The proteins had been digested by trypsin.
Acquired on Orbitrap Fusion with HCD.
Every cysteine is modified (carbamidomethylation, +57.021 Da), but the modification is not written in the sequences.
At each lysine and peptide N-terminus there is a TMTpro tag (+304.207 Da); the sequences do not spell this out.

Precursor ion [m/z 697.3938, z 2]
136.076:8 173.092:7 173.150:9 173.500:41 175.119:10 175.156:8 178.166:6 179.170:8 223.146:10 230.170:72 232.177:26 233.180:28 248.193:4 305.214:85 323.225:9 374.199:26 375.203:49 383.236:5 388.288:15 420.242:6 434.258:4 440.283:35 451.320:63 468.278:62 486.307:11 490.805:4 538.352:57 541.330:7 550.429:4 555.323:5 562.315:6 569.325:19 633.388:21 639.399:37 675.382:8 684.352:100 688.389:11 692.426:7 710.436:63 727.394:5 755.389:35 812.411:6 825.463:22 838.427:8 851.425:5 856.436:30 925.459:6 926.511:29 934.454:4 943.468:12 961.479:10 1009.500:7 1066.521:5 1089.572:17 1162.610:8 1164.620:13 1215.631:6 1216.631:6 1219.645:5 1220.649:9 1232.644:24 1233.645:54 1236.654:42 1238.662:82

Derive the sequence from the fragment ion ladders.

Precursor m/z 697.3938, charge 2+, neutral mass 1392.773 Da.

y ladder, starting at 19.018 for water plus a proton, read from the C-terminus:
y1 451.320: +432.302 = K(+304.21)
y2 538.352: +87.032 = S
y3 639.399: +101.047 = T
y4 710.436: +71.037 = A
y5 825.463: +115.027 = D
y6 926.511: +101.048 = T
MH+ minus the last y ion: 467.27 = Y with the terminal +304.21

With a proton (1.007) as the starting point, the b ladder from the N-terminus reads:
b1 468.278: +467.271 = Y with the terminal +304.21
b2 569.325: +101.047 = T
b3 684.352: +115.027 = D
b4 755.389: +71.037 = A
b5 856.436: +101.047 = T
b6 943.468: +87.032 = S
Taking water and the last b ion from MH+ leaves 432.30 = K(+304.21)

Sequence matched: YTDATSK (theoretical mass 1392.775 Da).

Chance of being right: 0.99
Assignments: y1+ +K (451.320), y2+ +S (538.352), y3+ +T (639.399), y4+ +A (710.436), y5+ +D (825.463), y6+ +T (926.511), b1+ +Y (468.278), b2+ +T (569.325), b3+ +D (684.352), b4+ +A (755.389), b5+ +T (856.436), b6+ +S (943.468), y4-H2O+ (692.426), b5-H2O+ (838.427), b6-H2O+ (925.459), a1+ (440.283), a2+ (541.330), a4+ (727.394), precursor-H2O++ (688.389), int. AT (173.092), immonium Y (136.076), whole tag (305.214)